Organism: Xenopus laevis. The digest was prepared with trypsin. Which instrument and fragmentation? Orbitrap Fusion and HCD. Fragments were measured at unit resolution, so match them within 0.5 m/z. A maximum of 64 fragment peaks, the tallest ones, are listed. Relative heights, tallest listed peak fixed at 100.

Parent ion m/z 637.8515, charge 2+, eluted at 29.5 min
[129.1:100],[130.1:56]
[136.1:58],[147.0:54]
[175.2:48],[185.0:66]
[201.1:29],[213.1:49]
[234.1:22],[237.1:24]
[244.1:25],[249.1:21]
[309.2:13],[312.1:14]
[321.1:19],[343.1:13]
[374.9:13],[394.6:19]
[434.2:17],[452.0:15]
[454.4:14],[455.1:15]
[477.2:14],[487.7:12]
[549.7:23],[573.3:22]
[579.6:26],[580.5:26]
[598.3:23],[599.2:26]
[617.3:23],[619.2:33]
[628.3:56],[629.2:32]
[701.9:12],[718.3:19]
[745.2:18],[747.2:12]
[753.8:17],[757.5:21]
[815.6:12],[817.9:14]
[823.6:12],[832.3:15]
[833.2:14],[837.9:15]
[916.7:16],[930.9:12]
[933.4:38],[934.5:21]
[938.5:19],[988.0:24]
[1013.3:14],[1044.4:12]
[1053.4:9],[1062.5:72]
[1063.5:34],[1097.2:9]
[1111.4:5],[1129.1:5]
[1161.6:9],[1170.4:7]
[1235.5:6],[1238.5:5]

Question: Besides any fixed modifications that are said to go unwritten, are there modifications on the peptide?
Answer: None.

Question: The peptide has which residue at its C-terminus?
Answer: Arginine (R)

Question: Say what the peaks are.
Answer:
175.2	y1
617.3	y5
309.2	y5++
718.3	y6
832.3	y7
933.4	y8
1062.5	y9
1161.6	y10
213.1	b2
185.0	a2
934.5	y8 13C
1063.5	y9 13C

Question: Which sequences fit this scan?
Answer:
1. LVETNTTLVER (confidence 0.99)

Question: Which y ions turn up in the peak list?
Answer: y1, y5, y6, y7, y8, y9 and y10.